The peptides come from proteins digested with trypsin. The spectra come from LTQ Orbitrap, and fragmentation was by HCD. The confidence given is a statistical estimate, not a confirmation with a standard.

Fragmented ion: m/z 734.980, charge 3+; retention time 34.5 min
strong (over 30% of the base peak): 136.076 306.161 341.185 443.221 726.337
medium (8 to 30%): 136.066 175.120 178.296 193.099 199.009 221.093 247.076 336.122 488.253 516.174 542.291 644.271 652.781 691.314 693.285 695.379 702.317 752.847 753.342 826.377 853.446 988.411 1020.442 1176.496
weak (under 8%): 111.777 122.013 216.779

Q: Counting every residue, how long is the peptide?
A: Residues: 19.

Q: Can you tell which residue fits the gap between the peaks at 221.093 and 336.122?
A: Between the peaks lies a gap of 115.029, matching aspartate (D), for which the residue mass is 115.027.

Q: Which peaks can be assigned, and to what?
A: y1 = 175.120, y2 = 306.161, y3 = 443.221, y4 = 542.291, y5 = 693.285, y8 = 988.411, y10 = 1176.496, y11 2+ = 652.781, y12 2+ = 702.317, y13 2+ = 752.847, y14 2+ = 826.377, y18 2+ = 1020.442, b2 = 221.093, b3 = 336.122, y11-NH3 2+ = 644.271, a2 = 193.099, immonium Y = 136.076, y13 2+ isotope = 753.342

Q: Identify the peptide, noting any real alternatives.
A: YGDSEFTVQSTTGHC[+47.9847]VHMR
Confidence in the match: 90%